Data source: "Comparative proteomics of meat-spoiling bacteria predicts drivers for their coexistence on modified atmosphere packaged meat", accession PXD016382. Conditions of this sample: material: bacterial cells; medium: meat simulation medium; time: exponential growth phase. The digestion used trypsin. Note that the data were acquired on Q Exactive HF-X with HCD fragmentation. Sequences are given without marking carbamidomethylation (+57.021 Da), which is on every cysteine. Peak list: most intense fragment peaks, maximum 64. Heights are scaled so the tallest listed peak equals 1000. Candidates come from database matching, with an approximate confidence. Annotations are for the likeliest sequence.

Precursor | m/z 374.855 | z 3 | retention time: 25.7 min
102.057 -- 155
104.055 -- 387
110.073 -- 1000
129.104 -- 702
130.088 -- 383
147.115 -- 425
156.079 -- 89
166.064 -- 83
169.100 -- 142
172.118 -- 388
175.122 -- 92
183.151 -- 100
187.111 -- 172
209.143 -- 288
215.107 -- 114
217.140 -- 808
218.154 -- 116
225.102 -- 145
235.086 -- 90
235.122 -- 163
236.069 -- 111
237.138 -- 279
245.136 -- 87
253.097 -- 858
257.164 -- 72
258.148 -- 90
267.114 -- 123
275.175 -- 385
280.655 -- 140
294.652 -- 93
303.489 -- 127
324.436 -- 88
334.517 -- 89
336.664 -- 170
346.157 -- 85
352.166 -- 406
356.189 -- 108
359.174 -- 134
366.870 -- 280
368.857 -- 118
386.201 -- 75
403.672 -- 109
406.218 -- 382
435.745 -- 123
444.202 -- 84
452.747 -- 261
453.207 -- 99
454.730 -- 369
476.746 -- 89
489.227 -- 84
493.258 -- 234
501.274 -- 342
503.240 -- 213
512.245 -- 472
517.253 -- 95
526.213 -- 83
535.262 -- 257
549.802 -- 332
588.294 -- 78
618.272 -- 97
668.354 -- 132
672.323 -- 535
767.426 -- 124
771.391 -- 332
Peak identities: 102.057: immonium E | 104.055: immonium M | 110.073: immonium H | 129.104: y1-H2O | 130.088: y1-NH3 | 147.115: y1 | 187.111: a2 | 209.143: int. HV-CO | 215.107: b2 | 218.154: y2 | 225.102: int. DH-CO | 237.138: int. HV | 253.097: int. DH | 257.164: y3-H2O | 258.148: y3-NH3 | 267.114: int. HE | 275.175: y3 | 294.652: b5 2+ | 303.489: y8 3+ | 336.664: y6 2+ | 352.166: b3 | 359.174: b6 2+ | 386.201: y7 2+ | 406.218: y4 | 444.202: b8-H2O 2+ | 453.207: b8 2+ | 454.730: y8 2+ | 489.227: int. DHVH | 503.240: y9-H2O 2+ | 512.245: y9 2+ | 517.253: y5-H2O | 535.262: y5 | 588.294: b5 | 672.323: y6 | 771.391: y7
Suggested sequence: VDHVHEMGAK 99%
Modifications: none
Elemental formula: C47H75N15O15S
Theoretical neutral mass: 1121.5288 Da
Backbone bonds with an ion: 9 of 9
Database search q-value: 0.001
Peptide ends: one end was not made by the enzyme